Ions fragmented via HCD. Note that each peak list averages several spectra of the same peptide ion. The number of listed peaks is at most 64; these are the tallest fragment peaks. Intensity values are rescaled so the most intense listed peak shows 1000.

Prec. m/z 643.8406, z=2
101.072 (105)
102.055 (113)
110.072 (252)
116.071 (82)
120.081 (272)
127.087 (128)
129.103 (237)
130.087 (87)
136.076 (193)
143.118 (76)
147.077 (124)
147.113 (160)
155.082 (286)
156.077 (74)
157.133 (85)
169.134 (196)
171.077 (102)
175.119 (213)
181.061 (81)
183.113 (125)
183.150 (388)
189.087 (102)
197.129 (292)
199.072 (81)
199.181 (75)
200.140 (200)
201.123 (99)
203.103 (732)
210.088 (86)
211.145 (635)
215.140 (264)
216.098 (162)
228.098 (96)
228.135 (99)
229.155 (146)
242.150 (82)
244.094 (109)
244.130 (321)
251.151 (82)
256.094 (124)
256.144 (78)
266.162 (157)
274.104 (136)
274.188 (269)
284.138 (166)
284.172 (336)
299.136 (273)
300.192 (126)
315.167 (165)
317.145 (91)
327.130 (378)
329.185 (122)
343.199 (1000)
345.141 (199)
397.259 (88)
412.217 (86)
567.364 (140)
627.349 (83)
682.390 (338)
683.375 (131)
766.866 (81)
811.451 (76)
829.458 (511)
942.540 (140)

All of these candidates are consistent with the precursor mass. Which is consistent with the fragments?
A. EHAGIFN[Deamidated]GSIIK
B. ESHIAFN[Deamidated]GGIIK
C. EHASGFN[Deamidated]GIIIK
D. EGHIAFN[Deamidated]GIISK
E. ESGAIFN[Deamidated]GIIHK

Choice E (ESGAIFN[Deamidated]GIIHK). Matched ions (b and y): 1 for A, 1 for B, 1 for C, 1 for D and 9 for E.

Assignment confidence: firm, 99%
Peaks accounted for: 147.113 is y1; 284.172 is y2; 397.259 is y3; 567.364 is y5; 682.390 is y6; 829.458 is y7; 942.540 is y8; 274.104 is b3; 345.141 is b4; 129.103 is y1-H2O; 130.087 is y1-NH3; 266.162 is y2-H2O; 199.072 is b2-H2O; 256.094 is b3-H2O; 327.130 is b4-H2O; 102.055 is a1; 189.087 is a2; 317.145 is a4; 216.098 is internal SGA; 242.150 is internal GAI; 329.185 is internal SGAI; 110.072 is imm H; 120.081 is imm F